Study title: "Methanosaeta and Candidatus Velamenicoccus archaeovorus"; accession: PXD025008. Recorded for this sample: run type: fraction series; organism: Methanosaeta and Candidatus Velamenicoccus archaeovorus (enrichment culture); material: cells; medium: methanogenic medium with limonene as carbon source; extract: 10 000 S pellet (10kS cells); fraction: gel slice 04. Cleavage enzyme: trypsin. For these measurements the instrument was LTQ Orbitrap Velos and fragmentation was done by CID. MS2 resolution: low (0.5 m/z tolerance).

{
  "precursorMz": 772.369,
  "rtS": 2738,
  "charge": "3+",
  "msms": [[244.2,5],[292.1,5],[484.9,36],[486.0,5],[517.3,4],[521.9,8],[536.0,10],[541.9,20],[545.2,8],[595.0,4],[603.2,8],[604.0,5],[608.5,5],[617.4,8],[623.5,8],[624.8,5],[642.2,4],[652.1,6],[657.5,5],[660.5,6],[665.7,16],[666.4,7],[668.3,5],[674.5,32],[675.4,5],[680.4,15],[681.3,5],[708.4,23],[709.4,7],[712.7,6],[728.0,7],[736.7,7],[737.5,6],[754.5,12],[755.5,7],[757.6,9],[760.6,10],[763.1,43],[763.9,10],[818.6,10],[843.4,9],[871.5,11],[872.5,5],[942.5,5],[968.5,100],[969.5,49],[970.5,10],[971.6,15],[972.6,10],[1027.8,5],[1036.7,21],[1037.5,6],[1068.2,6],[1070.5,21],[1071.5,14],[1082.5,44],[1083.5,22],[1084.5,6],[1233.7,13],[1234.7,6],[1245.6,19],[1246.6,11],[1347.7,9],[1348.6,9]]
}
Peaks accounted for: 244.2 y2, 545.2 y5, 708.4 y6, 871.5 y7, 968.5 y8, 484.9 y8^2+, 1082.5 y9, 541.9 y9^2+, 1245.6 y10, 623.5 y10^2+, 818.6 y13^2+, 292.1 b2, 680.4 b6, 843.4 b7, 971.6 b8, 1070.5 b9, 536.0 b9^2+, 1233.7 b10, 617.4 b10^2+, 1347.7 b11, 674.5 b11^2+, 1036.7 b17^2+, 728.0 y12-18^2+, 608.5 b10-18^2+, 681.3 b6 M+1, 709.4 y6 M+1, 872.5 y7 M+1, 969.5 y8 M+1, 972.6 b8 M+1, 1071.5 b9 M+1, 1083.5 y9 M+1, 1234.7 b10 M+1, 1246.6 y10 M+1, 1348.6 b11 M+1
Best match: YKSDSVYQVYNPYYTAEPK
Posterior probability: 0.99
Mods: none | Calculated monoisotopic mass: 2314.0794 Da | Explained intensity: 71% | Backbone bonds with an ion: 11 of 18 | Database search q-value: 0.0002 | Measured neutral mass: 2314.085 Da | Residues the ladder does not order: Y1-K2, S3-V6, T15-E17, P18-K19